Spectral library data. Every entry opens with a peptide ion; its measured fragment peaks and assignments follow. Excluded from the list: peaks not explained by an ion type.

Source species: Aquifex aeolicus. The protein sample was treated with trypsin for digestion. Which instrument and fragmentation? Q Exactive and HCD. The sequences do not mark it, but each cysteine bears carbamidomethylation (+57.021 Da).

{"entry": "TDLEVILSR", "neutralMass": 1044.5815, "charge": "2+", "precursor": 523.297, "masses": [175.119,189.087,201.123,215.139,217.082,229.118,243.134,262.151,330.167,342.202,375.234,459.208,488.319,587.387,716.431,829.513,944.539], "heights": [28,21,14,20,59,9,29,11,20,10,24,18,73,100,93,56,15], "ion": ["y1","a2","internal-LS","internal-LE-CO","b2","internal-DL","internal-LE","y2","b3","internal-LEV","y3","b4","y4","y5","y6","y7","y8"]}
Chance of being right: 0.99

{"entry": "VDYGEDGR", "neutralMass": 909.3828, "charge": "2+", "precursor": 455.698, "masses": [175.119,187.108,215.103,232.140,533.229,696.296,811.313], "heights": [66,46,43,55,71,100,63], "ion": ["y1","a2","b2","y2","y5","y6","y7"]}
Chance of being right: 0.98

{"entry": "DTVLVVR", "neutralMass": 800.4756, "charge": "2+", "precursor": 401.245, "masses": [158.091,171.148,173.128,175.119,183.112,185.165,189.087,199.071,199.143,201.123,213.160,217.082,257.161,274.187,298.140,312.227,316.151,356.229,373.255,469.312,486.339,585.408], "heights": [2,2,27,24,2,9,32,16,2,5,9,21,11,12,19,4,5,3,43,2,100,60], "ion": ["y1-NH3","internal-VV-CO","internal-TV-CO","y1","internal-TV-H2O","internal-VL-CO","a2","b2-H2O","internal-VV","internal-TV","internal-VL","b2","y2-NH3","y2","b3-H2O","internal-VLV","b3","y3-NH3","y3","y4-NH3","y4","y5"]}
Chance of being right: 0.99

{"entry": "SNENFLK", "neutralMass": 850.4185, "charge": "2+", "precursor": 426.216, "masses": [185.056,202.082,260.197,314.098,373.152,391.159,407.272,521.311,632.341,650.351,705.327,747.367,764.391], "heights": [45,48,69,15,17,34,30,42,29,100,17,39,31], "ion": ["b2-NH3","b2","y2","b3-NH3","internal-ENF-H2O","internal-ENF","y3","y4","y5-H2O","y5","b6","y6-NH3","y6"]}
Chance of being right: 0.99